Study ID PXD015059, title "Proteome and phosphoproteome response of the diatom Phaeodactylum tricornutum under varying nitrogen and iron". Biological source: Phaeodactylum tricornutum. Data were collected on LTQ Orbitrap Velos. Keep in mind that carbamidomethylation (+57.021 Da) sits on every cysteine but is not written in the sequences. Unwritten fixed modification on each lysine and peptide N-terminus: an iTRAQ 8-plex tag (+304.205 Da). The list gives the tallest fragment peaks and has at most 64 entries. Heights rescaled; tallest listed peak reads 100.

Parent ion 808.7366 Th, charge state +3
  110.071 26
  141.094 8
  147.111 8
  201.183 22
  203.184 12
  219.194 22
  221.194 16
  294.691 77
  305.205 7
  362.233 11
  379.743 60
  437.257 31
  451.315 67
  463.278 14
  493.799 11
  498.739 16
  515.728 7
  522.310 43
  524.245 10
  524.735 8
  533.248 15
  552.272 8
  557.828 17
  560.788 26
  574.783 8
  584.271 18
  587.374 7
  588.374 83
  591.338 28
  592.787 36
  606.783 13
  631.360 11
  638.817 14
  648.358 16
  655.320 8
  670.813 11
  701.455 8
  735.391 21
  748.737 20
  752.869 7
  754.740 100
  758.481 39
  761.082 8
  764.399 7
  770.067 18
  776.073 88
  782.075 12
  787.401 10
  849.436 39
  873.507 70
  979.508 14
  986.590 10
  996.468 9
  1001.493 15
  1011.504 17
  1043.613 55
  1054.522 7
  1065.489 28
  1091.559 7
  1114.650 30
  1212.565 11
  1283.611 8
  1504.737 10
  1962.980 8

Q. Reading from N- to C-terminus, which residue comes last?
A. Lysine, written K.

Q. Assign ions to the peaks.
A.
451.315	y1
588.374	y2
294.691	y2++
701.455	y3
758.481	y4
379.743	y4++
873.507	y5
437.257	y5++
986.590	y6
493.799	y6++
1043.613	y7
522.310	y7++
1114.650	y8
557.828	y8++
631.360	y9++
362.233	b1
463.278	b2
591.338	b3
648.358	b4
735.391	b5
849.436	b6
996.468	b7
1065.489	b8-H3PO4
1212.565	b9-H3PO4
776.073	p-H3PO4+++
787.401	p-CH4SO+++
110.071	H immonium

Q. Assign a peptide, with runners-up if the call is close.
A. GTQGSNM(+15.99)S(+79.97)FAGIDGLHK - 99%

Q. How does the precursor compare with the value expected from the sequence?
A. The expected m/z is 808.7328, making the error +4.7 ppm.

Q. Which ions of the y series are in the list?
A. y1, y2, y3, y4, y5, y6, y7, y8 and y9.